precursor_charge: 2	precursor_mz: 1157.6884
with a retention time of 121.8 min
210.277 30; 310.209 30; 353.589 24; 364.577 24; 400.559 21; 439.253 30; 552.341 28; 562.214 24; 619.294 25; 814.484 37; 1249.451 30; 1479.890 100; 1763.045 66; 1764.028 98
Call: IPVIEPSVPELVVKPGATVTLR
How sure: 60%
Next best: something else (40%)
Measured neutral mass: 2313.362 Da
Annotated peaks: 310.209 (b3); 439.253 (int PVIE); 552.341 (b5); 814.484 (y8); 1479.890 (y14); 1763.045 (y17)

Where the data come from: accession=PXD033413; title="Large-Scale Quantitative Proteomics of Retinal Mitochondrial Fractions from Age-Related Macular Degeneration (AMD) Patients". Organism(s): Homo sapiens. The sample: material: retinal pigment epithelium, organelle-enriched fraction; clinical group: no AMD (Minnesota Grading System stage 1). Enzyme used for proteolysis: trypsin. Spectrometer: Orbitrap Fusion Lumos.